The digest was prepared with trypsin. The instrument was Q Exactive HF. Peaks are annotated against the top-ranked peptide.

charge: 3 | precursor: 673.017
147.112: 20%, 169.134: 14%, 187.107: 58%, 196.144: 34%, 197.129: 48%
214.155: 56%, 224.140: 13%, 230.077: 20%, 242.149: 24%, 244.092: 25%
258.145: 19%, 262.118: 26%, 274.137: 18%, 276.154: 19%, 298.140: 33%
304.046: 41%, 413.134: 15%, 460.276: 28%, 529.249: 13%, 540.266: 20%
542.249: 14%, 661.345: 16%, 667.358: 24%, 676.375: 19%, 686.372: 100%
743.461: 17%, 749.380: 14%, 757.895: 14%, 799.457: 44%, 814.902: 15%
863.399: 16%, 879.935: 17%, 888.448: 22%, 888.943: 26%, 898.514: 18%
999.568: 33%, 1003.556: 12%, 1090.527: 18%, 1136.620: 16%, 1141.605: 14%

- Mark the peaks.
    147.112 y(1) +K
  276.154 y(2) +E
  460.276 y(4) +AL
  686.372 y(6) +PE
  799.457 y(7) +L
  898.514 y(8) +V
  999.568 y(9) +T
  1136.620 y(10) +H
  757.895 y(13)++ +YTN
  888.448 y(15)++ +FN
  242.149 b(2) +QI
  814.902 b(14)++
  258.145 y(2)-H2O
  667.358 y(12)-H2O++
  749.380 y(13)-NH3++
  879.935 y(15)-NH3++
  224.140 b(2)-H2O
  863.399 b(7)-H2O
  214.155 a(2)
  262.118 internal FN
  298.140 internal PEA
  540.266 internal PEALE
  888.943 y(15)++ isotope

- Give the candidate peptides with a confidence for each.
  QIFNYTNHTVLPEALEK
Assignment confidence: high, 99%